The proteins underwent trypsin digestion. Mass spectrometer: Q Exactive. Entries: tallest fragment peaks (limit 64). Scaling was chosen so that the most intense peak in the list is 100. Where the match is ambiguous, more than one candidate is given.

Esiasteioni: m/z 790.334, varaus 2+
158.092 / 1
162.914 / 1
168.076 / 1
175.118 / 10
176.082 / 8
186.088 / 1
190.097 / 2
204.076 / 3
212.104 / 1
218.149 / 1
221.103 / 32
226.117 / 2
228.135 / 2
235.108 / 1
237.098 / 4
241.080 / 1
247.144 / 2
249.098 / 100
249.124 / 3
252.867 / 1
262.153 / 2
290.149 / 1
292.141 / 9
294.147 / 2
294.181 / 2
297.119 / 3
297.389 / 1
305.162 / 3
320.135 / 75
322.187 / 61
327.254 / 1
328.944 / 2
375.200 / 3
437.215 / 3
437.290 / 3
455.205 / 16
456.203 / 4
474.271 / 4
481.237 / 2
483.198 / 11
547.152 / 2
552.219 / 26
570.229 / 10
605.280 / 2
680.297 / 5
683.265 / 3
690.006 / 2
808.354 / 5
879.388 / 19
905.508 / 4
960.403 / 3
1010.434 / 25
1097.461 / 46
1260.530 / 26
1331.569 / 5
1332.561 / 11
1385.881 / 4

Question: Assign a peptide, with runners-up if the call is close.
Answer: [Gln->pyro-Glu]-QHAYSMAQNEDFR
Assignment confidence: 99%

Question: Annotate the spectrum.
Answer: 158.092 y1-NH3 | 175.118 y1 | 221.103 a2 | 235.108 internal-AY | 249.098 b2 | 292.141 a3 | 305.162 y2-NH3 | 320.135 b3 | 322.187 y2 | 437.215 y3 | 455.205 a4 | 483.198 b4 | 552.219 b5-H2O | 570.229 b5 | 680.297 y5 | 683.265 b6-H2O | 808.354 y6 | 879.388 y7 | 1010.434 y8 | 1097.461 y9 | 1260.530 y10 | 1331.569 y11

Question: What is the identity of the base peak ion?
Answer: m/z 249.098 represents b2, namely the first 2 residues (QH), charge 1+.

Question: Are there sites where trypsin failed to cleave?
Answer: It has none.

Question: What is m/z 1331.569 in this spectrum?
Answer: The peak at m/z 1331.569 is the ion y11, which here means the last 11 residues (AYSMAQNEDFR), charge 1+.